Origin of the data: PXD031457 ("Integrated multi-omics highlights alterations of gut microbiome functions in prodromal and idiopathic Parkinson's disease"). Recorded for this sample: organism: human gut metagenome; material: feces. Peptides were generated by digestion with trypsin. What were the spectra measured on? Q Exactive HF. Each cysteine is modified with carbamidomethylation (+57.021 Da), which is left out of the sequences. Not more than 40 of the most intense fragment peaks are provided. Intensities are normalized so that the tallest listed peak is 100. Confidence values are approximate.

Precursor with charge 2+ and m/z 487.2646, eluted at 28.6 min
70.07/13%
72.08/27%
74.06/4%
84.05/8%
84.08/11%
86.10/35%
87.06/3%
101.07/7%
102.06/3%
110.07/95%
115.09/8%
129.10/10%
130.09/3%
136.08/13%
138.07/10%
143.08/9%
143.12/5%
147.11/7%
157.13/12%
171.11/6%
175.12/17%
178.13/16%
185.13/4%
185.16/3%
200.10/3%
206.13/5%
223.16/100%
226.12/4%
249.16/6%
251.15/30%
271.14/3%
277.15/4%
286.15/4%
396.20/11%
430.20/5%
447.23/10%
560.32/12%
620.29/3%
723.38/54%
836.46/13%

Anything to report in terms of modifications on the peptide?
No reportable modification.

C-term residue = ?
R, arginine.

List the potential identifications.
HIYIGSQR, near certain

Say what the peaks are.
84.05 (Imm-Q-NH3), 86.10 (Imm-L/I), 101.07 (Imm-Q), 110.07 (Imm-H), 136.08 (Imm-Y), 143.12 (int IG-CO), 171.11 (int IG), 175.12 (y1+), 223.16 (a2+), 249.16 (int IY-CO), 251.15 (b2+), 277.15 (int IY), 286.15 (y2-NH3+), 396.20 (b3-H2O+), 430.20 (y4-NH3+), 447.23 (y4+), 560.32 (y5+), 723.38 (y6+), 836.46 (y7+)

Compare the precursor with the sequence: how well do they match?
Using the theoretical m/z of 487.2643, one obtains an error of +0.5 ppm.